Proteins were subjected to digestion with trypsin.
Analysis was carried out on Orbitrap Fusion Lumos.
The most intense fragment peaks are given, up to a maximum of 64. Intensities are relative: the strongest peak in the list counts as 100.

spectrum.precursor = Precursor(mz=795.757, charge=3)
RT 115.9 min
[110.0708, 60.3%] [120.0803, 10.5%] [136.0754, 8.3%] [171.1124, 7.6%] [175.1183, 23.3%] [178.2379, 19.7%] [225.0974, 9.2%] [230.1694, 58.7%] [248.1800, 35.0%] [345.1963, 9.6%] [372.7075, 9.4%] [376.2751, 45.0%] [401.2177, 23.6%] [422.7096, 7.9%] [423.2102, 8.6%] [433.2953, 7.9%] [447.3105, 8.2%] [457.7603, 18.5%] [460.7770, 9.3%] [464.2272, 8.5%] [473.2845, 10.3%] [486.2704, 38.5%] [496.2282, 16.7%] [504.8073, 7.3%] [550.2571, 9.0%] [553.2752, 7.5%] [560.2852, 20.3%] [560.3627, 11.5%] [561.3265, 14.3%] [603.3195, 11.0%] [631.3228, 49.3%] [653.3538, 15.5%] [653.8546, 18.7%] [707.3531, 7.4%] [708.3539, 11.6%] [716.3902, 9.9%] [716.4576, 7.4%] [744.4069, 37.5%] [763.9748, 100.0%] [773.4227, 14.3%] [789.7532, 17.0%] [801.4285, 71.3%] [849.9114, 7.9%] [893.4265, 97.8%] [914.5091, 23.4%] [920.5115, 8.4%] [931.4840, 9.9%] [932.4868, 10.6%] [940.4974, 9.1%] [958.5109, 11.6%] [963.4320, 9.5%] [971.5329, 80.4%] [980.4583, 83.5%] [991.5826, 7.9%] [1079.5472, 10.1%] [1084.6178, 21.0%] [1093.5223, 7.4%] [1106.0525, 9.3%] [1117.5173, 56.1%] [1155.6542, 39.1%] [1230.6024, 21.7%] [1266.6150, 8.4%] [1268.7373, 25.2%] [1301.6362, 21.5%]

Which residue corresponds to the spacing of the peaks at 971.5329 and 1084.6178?
Between the peaks lies a gap of 113.0849, matching leucine or isoleucine (L/I), for which the residue mass is 113.0841.

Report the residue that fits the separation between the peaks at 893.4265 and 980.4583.
A difference of 87.0318 is observed; it matches serine (S), residue mass 87.0320.

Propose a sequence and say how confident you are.
[+229.1629]-DSGAALGLGIALHSPC[+57.0215]YAQVR
Match confidence: very high

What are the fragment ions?
mz,ion
175.12,y1
473.28,y4
893.43,y7
980.46,y8
1117.52,y9
1230.60,y10
1301.64,y11
345.20,b1
560.29,b4
631.32,b5
744.41,b6
801.43,b7
914.51,b8
971.53,b9
1084.62,b10
1155.65,b11
1268.74,b12
963.43,y8-NH3
550.26,y9-H2O++
940.50,y18-NH3++
789.75,precursor-H2O+++
171.11,int(LG)
225.10,int(HS)
110.07,imm H
136.08,imm Y
230.17,whole tag

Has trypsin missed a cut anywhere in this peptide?
Missed sites: 0.

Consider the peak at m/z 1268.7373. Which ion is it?
The ion b12 gives the peak at m/z 1268.7373; it corresponds to the first 12 residues (DSGAALGLGIAL), charge 1+.

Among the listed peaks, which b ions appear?
b1, b4, b5, b6, b7, b8, b9, b10, b11 and b12.

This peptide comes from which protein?
Glucose-6-phosphatase (G6PC3, A0ABI7WRE9), residues 254 to 274.